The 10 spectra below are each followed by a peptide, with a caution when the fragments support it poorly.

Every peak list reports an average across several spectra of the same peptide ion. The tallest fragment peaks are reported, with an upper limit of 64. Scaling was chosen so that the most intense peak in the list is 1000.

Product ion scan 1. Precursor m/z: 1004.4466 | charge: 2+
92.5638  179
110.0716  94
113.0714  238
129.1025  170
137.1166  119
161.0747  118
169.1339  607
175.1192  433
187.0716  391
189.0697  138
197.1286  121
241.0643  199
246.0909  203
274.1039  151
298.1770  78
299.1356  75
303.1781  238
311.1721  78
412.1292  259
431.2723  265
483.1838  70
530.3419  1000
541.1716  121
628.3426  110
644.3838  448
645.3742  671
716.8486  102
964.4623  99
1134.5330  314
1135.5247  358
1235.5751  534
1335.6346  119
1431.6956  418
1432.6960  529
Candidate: GMGESNPVTGNTCDN(deam)VKQR - 0.98
Fragment assignments: 175.1192 (y1) | 303.1781 (y2) | 431.2723 (y3) | 530.3419 (y4) | 645.3742 (y5) | 964.4623 (y8) | 1135.5247 (y10) | 1335.6346 (y12) | 1432.6960 (y13) | 716.8486 (y13^2) | 189.0697 (b2) | 246.0909 (b3) | 628.3426 (y5-17) | 161.0747 (a2) | 169.1339 (int(PV-28)) | 187.0716 (int(GE)) | 197.1286 (int(PV)) | 274.1039 (int(GES)) | 298.1770 (int(PVT)) | 299.1356 (int(SNP)) | 311.1721 (int(NPV))

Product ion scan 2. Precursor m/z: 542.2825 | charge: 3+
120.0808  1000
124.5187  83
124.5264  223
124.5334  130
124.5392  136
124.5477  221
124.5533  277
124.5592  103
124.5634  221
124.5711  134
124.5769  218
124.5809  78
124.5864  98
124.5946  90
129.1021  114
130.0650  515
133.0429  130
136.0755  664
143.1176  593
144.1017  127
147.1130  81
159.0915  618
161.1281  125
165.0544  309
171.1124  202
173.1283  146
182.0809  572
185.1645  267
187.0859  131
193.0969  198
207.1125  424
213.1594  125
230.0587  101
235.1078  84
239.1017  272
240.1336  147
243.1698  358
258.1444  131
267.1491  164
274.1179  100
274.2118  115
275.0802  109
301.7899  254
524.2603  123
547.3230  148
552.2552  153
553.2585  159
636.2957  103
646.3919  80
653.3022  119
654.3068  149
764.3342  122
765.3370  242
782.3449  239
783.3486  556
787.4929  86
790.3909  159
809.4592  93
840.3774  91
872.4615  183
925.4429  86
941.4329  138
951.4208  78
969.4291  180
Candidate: GLSFGGSLIRPEATGY - 0.90
Fragment assignments: 182.0809 (y1) | 239.1017 (y2) | 171.1124 (b2) | 258.1444 (b3) | 240.1336 (b3-18) | 143.1176 (a2) | 120.0808 (imm. F) | 136.0755 (imm. Y)

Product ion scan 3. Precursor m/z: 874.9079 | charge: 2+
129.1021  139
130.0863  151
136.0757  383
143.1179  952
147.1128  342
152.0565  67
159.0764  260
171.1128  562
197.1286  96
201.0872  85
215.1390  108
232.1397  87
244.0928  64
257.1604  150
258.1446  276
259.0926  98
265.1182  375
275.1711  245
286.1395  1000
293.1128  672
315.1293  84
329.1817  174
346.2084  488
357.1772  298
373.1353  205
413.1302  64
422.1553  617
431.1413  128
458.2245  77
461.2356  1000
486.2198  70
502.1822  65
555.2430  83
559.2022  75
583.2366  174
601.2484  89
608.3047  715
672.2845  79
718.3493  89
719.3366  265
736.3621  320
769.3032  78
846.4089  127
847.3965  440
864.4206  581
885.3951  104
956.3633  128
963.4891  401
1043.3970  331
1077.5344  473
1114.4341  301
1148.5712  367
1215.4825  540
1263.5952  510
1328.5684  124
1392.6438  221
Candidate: GIDAEDANVQQFN(deam)AQK - 0.99
Fragment assignments: 147.1128 (y1) | 275.1711 (y2) | 346.2084 (y3) | 461.2356 (y4) | 608.3047 (y5) | 736.3621 (y6) | 864.4206 (y7) | 963.4891 (y8) | 1077.5344 (y9) | 1148.5712 (y10) | 1263.5952 (y11) | 1392.6438 (y12) | 171.1128 (b2) | 286.1395 (b3) | 357.1772 (b4) | 486.2198 (b5) | 601.2484 (b6) | 672.2845 (b7) | 885.3951 (b9) | 129.1021 (y1-18) | 130.0863 (y1-17) | 257.1604 (y2-18) | 329.1817 (y3-17) | 719.3366 (y6-17) | 847.3965 (y7-17) | 583.2366 (b6-18) | 769.3032 (b8-17) | 143.1179 (a2) | 258.1446 (a3) | 458.2245 (a5) | 201.0872 (int(AE)) | 315.1293 (int(N(deam)AQ)) | 431.1413 (int(DAED))

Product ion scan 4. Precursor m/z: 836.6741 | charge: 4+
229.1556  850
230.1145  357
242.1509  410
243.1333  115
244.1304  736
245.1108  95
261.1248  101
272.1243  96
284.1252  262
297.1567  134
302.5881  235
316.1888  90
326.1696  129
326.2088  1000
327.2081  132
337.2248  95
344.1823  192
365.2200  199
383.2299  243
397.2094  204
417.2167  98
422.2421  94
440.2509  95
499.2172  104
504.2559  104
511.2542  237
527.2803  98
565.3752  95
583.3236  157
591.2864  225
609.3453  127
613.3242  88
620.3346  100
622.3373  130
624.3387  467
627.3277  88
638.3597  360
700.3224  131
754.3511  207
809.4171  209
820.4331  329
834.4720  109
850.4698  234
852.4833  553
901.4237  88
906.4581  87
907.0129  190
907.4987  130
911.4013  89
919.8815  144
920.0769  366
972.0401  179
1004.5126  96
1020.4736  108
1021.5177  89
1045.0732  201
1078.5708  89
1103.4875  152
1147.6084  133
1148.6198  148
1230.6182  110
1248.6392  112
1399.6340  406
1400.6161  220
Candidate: GIALPILPWWN(deam)AVAINDVPAQSDFYSSANGR - 0.50; alternatively GIALPILPWWNAVAIN(deam)DVPAQSDFYSSANGR - 0.40
Same sequence; the site is what is uncertain.
Fragment assignments for the leading candidate: 417.2167 (y4) | 504.2559 (y5) | 591.2864 (y6) | 754.3511 (y7) | 901.4237 (y8) | 1103.4875 (y10) | 1399.6340 (y13) | 700.3224 (y13^2) | 242.1509 (b3) | 565.3752 (b6) | 337.2248 (b4-18) | 1400.6161 (y13 13C)

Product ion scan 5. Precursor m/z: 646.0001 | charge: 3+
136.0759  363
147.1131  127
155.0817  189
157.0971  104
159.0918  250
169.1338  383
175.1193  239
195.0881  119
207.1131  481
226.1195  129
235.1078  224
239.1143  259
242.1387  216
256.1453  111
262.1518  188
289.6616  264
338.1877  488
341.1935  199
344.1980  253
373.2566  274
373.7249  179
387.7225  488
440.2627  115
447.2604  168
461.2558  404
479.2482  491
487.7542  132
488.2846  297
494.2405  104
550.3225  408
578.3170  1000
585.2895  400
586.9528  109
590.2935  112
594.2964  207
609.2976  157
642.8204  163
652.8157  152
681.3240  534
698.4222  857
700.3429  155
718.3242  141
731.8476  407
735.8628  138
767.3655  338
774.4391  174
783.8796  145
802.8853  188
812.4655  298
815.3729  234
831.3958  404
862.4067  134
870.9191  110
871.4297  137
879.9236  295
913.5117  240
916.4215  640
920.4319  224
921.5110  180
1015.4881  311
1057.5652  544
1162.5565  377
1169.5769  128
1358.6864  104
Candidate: GRQHVPVFVTDEMVGHK - 0.99
Fragment assignments: 147.1131 (y1) | 341.1935 (y3) | 440.2627 (y4) | 700.3429 (y6) | 815.3729 (y7) | 916.4215 (y8) | 1015.4881 (y9) | 1162.5565 (y10) | 1358.6864 (y12) | 479.2482 (b4) | 578.3170 (b5) | 289.6616 (b5^2) | 338.1877 (b6^2) | 774.4391 (b7) | 387.7225 (b7^2) | 921.5110 (b8) | 461.2558 (b8^2) | 550.3225 (a5) | 344.1980 (int(PVF)) | 447.2604 (int(VFVT))

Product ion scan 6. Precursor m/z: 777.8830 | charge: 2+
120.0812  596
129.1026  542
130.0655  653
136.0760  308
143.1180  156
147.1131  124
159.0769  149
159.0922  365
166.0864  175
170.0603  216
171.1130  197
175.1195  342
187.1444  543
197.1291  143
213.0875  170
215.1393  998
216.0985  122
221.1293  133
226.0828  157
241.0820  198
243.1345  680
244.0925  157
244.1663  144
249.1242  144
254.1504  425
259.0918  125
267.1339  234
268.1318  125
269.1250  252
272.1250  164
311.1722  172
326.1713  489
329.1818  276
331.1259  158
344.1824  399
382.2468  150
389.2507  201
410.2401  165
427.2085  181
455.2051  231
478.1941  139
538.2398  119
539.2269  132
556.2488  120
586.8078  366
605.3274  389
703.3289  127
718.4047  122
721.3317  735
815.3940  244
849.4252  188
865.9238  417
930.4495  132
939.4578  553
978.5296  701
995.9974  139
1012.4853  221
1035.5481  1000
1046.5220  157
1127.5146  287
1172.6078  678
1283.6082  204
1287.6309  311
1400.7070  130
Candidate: GTLGVDYKPGNWTF - 0.99
Fragment assignments: 166.0864 (y1) | 267.1339 (y2) | 721.3317 (y6) | 849.4252 (y7) | 1012.4853 (y8) | 1127.5146 (y9) | 1283.6082 (y11) | 159.0769 (b2) | 329.1818 (b4) | 249.1242 (y2-18) | 254.1504 (b3-18) | 311.1722 (b4-18) | 410.2401 (b5-18) | 244.1663 (a3) | 269.1250 (int(PGN)) | 272.1250 (int(GVD)) | 455.2051 (int(PGNW)) | 556.2488 (int(PGNWT)) | 120.0812 (imm. F) | 136.0760 (imm. Y) | 159.0922 (imm. W)

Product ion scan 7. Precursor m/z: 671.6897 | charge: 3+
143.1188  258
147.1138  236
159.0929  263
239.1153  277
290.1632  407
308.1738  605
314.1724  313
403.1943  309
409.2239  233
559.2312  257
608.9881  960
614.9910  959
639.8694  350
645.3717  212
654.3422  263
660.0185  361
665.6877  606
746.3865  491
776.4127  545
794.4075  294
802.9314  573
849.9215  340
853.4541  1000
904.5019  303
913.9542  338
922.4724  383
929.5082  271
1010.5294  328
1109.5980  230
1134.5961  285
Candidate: GIHTLSAQATEKMENVRK - 0.90
Fragment assignments: 147.1138 (y1) | 645.3717 (y5) | 776.4127 (y6) | 904.5019 (y7) | 1134.5961 (y9) | 746.3865 (y13^2) | 802.9314 (y14^2) | 853.4541 (y15^2) | 614.9910 (y16^3) | 308.1738 (b3) | 409.2239 (b4) | 290.1632 (b3-18) | 143.1188 (a2) | 665.6877 (p-18^3) | 239.1153 (int(HT))

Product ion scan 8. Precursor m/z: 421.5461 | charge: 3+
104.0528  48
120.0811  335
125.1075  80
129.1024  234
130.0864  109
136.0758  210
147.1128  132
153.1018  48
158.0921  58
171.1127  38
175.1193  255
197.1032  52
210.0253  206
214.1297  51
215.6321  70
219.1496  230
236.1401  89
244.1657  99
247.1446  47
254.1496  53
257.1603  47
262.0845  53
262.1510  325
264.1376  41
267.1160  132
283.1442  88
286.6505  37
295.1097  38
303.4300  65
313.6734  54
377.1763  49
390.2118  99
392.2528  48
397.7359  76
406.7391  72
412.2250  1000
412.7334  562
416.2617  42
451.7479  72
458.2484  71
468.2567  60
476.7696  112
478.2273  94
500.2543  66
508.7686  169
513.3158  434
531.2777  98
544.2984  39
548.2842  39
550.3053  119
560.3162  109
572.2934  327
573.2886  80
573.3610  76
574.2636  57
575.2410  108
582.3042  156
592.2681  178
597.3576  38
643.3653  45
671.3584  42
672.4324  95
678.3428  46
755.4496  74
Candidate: GRPFNVNTDSR - 0.99
Fragment assignments: 175.1193 (y1) | 262.1510 (y2) | 377.1763 (y3) | 478.2273 (y4) | 592.2681 (y5) | 214.1297 (b2) | 458.2484 (b4) | 572.2934 (b5) | 286.6505 (b5^2) | 671.3584 (b6) | 158.0921 (y1-17) | 574.2636 (y5-18) | 575.2410 (y5-17) | 197.1032 (b2-17) | 544.2984 (a5) | 643.3653 (a6) | 120.0811 (imm. F) | 573.2886 (b5 13C)

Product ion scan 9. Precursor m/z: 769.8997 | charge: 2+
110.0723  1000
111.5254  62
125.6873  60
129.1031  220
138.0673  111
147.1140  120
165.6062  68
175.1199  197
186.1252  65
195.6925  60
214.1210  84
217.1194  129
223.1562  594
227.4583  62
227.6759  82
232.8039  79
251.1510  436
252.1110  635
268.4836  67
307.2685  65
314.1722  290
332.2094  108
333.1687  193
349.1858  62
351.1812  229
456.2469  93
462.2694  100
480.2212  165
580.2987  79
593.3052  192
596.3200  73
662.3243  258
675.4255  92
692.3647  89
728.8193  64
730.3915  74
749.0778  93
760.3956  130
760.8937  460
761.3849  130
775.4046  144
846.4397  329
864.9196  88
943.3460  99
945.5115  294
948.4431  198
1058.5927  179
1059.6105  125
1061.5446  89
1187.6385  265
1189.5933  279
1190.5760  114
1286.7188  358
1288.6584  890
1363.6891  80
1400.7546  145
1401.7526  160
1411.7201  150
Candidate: HN(deam)VELVAIGNGTASR - 0.70; alternatively HNVELVAIGN(deam)GTASR - 0.25
Same sequence; the site is what is uncertain.
Fragment assignments for the leading candidate: 175.1199 (y1) | 662.3243 (y7) | 775.4046 (y8) | 846.4397 (y9) | 945.5115 (y10) | 1058.5927 (y11) | 1187.6385 (y12) | 1286.7188 (y13) | 1401.7526 (y14) | 692.3647 (y14-18^2) | 1189.5933 (b12-17) | 760.8937 (p-18^2) | 761.3849 (p-17^2) | 110.0723 (imm. H) | 1059.6105 (y11 13C)
Likely interfering peptide: HIVGAIANEGDISSR [z=2] - 251.1510 (b2) | 349.1858 (y3) | 462.2694 (y4) | 948.4431 (y9) | 1288.6584 (y13)

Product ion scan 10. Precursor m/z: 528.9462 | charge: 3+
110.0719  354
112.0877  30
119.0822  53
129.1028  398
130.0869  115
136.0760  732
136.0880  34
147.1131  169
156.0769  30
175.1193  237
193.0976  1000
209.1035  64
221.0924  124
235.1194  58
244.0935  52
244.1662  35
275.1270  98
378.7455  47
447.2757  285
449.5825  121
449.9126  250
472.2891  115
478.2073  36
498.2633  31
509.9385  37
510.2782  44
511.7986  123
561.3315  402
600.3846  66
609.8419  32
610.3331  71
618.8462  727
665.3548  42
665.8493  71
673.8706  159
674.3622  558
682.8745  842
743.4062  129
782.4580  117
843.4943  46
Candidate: GYQDVEHRKPSIR - 0.99
Fragment assignments: 175.1193 (y1) | 472.2891 (y4) | 600.3846 (y5) | 378.7455 (y6^2) | 447.2757 (y7^2) | 511.7986 (y8^2) | 561.3315 (y9^2) | 618.8462 (y10^2) | 682.8745 (y11^2) | 509.9385 (y12^3) | 221.0924 (b2) | 609.8419 (y10-18^2) | 610.3331 (y10-17^2) | 673.8706 (y11-18^2) | 674.3622 (y11-17^2) | 193.0976 (a2) | 244.0935 (int(QD)) | 110.0719 (imm. H) | 112.0877 (imm. R-17) | 136.0760 (imm. Y) | 510.2782 (y12^3 13C)

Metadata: The sample analysed here came from Escherichia coli. These are HCD spectra.